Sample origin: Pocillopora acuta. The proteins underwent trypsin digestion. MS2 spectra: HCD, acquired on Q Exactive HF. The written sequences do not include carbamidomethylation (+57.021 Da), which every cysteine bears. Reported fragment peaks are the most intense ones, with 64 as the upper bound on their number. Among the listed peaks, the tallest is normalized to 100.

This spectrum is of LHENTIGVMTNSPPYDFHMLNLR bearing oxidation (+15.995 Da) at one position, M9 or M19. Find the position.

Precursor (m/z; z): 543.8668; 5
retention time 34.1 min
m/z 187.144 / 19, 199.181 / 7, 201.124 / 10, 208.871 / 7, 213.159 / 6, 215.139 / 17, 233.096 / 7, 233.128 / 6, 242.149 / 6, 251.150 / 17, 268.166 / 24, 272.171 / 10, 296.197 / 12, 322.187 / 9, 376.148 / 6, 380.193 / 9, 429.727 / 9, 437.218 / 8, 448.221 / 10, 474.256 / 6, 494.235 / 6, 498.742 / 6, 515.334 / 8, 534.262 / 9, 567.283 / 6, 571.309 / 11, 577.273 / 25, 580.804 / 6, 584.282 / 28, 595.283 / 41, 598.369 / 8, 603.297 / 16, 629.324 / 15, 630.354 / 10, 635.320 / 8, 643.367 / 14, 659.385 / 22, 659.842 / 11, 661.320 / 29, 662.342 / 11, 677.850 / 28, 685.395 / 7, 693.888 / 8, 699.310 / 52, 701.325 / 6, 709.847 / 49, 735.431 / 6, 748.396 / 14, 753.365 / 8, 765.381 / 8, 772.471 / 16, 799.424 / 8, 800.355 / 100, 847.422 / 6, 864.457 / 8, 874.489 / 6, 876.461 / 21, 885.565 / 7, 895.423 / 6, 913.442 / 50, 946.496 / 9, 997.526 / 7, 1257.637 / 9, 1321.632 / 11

The modified residue is M19: LHENTIGVMTNSPPYDFHM[+15.9949]LNLR. Ion evidence (y10++ at 661.320, y11++ at 709.847 and y10 at 1321.632) fits M19, not M9.

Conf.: high
Fragment ions: 251.150: b2; 376.148: int(PYD); 380.193: b3; 494.235: b4; 515.334: y4; 577.273: b5-H2O; 595.283: b5; 598.369: y5-CH4SO; 629.324: y10-CH4SO++; 661.320: y10++; 677.850: y11-CH4SO++; 709.847: y11++; 753.365: y12++; 765.381: b7; 799.424: y6; 847.422: b8-NH3; 864.457: b8; 946.496: y7; 997.526: y8-CH4SO; 1257.637: y10-CH4SO; 1321.632: y10